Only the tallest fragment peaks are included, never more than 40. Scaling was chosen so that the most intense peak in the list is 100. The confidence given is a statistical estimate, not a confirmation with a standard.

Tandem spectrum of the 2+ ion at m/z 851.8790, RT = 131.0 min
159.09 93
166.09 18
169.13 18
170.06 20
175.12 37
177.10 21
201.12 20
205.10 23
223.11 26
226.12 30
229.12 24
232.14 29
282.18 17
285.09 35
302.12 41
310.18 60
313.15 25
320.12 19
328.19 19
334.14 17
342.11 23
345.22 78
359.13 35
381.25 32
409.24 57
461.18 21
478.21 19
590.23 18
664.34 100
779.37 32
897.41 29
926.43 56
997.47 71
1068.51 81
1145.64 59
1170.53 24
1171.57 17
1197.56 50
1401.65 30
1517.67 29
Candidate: WDGFEAAFDGFDIGR, probability 0.99
Modified residues: none | Calculated mass: 1701.7423 Da | Error: +0.7 ppm | Share of listed intensity explained: 59% | Bonds covered: 11 of 14 | Order taken from the database: W1-D2, G10-D12
Assigned peaks:
159.09 93 imm W
166.09 18 unassigned
169.13 18 unassigned
170.06 20 unassigned
175.12 37 y1
177.10 21 internal GF-CO
201.12 20 internal DI-CO
205.10 23 internal GF
223.11 26 unassigned
226.12 30 unassigned
229.12 24 internal DI
232.14 29 y2
282.18 17 unassigned
285.09 35 unassigned
302.12 41 b2
310.18 60 unassigned
313.15 25 unassigned
320.12 19 internal DGF
328.19 19 unassigned
334.14 17 internal GFE
342.11 23 unassigned
345.22 78 y3
359.13 35 b3
381.25 32 unassigned
409.24 57 unassigned
461.18 21 unassigned
478.21 19 unassigned
590.23 18 unassigned
664.34 100 y6
779.37 32 y7
897.41 29 unassigned
926.43 56 y8
997.47 71 y9
1068.51 81 y10
1145.64 59 unassigned
1170.53 24 unassigned
1171.57 17 unassigned
1197.56 50 y11
1401.65 30 y13
1517.67 29 unassigned

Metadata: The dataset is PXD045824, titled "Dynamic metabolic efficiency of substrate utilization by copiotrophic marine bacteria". Organisms in this study: Alteromonas macleodii and Ruegeria pomeroyi DSS-3. Sample conditions: strain: DSS-3; material: cells; medium: acetate. Enzyme used for proteolysis: trypsin. Acquisition instrument: Orbitrap Fusion.